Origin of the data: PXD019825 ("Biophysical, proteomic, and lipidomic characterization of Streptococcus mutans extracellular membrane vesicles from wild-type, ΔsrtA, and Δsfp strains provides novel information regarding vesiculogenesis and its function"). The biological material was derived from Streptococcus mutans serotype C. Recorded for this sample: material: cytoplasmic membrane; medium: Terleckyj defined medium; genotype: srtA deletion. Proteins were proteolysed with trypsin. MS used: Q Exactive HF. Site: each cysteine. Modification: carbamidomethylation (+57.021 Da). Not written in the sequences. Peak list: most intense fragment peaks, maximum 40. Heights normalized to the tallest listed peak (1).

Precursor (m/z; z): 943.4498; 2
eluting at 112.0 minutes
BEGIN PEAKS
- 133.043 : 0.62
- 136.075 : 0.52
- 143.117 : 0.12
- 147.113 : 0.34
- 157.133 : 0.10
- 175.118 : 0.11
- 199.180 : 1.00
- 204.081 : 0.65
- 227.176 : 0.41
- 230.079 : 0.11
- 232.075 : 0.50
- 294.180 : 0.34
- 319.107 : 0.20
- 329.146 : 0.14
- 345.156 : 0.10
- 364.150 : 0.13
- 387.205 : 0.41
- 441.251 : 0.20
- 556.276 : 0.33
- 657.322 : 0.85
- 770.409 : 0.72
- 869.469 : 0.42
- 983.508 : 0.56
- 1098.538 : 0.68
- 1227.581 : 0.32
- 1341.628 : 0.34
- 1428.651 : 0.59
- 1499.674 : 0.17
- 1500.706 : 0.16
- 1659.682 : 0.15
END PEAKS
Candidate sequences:
1. LICASNEN(+0.98)NVLTDFFK 70%
2. LICASNENN(+0.98)VLTDFFK 25%
Source protein: Threonine synthase (IGS65_007990, A0AAX1K1Z2)
Matched peaks for the first candidate:
BEGIN PEAKS
- 133.043 : 0.62 immonium C(cam)
- 136.075 : 0.52 unknown
- 143.117 : 0.12 unknown
- 147.113 : 0.34 y1
- 157.133 : 0.10 unknown
- 175.118 : 0.11 unknown
- 199.180 : 1.00 a2
- 204.081 : 0.65 CA-28 internal
- 227.176 : 0.41 b2
- 230.079 : 0.11 unknown
- 232.075 : 0.50 CA internal
- 294.180 : 0.34 y2
- 319.107 : 0.20 CAS internal
- 329.146 : 0.14 N(+0.98)NV internal
- 345.156 : 0.10 ICA internal
- 364.150 : 0.13 TDF internal
- 387.205 : 0.41 b3
- 441.251 : 0.20 y3
- 556.276 : 0.33 y4
- 657.322 : 0.85 y5
- 770.409 : 0.72 y6
- 869.469 : 0.42 y7
- 983.508 : 0.56 y8
- 1098.538 : 0.68 y9
- 1227.581 : 0.32 y10
- 1341.628 : 0.34 y11
- 1428.651 : 0.59 y12
- 1499.674 : 0.17 y13
- 1500.706 : 0.16 unknown
- 1659.682 : 0.15 unknown
END PEAKS